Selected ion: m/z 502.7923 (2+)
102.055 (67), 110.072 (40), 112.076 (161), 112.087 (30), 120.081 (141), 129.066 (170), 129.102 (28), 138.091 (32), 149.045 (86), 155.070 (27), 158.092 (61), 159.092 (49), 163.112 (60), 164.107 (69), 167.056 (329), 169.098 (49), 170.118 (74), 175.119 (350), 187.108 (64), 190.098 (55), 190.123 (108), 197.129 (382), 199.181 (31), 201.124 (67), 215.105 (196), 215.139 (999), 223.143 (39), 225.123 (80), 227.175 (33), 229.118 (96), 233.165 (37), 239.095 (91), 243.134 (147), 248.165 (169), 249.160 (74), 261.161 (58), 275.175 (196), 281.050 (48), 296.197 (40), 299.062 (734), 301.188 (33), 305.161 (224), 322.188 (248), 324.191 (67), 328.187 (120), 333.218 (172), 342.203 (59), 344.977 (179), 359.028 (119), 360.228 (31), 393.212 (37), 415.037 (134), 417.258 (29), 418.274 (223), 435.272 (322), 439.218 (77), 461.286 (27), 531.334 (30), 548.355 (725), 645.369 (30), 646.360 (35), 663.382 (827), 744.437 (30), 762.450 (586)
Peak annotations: 102.055: a1 | 112.087: Imm-R-NH3 | 120.081: Imm-F | 158.092: y1-NH3 | 175.119: y1 | 199.181: internal-LL-CO | 201.124: internal-DL-CO | 215.139: a2 | 225.123: b2-H2O | 227.175: internal-LL | 229.118: internal-DL | 233.165: internal-LF-CO | 243.134: b2 | 261.161: internal-LF | 305.161: y2-NH3 | 322.188: y2 | 324.191: b3-H2O | 328.187: internal-IVD | 342.203: b3 | 417.258: y3-H2O | 435.272: y3 | 439.218: b4-H2O | 531.334: y4-NH3 | 548.355: y4 | 645.369: y5-H2O | 646.360: y5-NH3 | 663.382: y5 | 744.437: y6-H2O | 762.450: y6
Peptide: EIVDLLFR, very high
Modifications: none | Molecular formula: C47H77N11O13 | Precursor error: -0.2 ppm | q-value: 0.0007 | Protein match: TetR family transcriptional regulator (A1356_05645, A0A177N391) | Residues: 97-104 | Measured neutral mass: 1003.570 Da | Order not shown by the fragments: E1-I2

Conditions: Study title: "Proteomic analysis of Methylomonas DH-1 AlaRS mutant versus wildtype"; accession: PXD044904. The sample is from Methylomonas sp. Conditions of this sample: strain: DH-1; material: cells; medium: nitrate mineral salts medium with 20% methane. Proteins were proteolysed with trypsin. Mass spectrometer Q Exactive Plus, fragmentation HCD.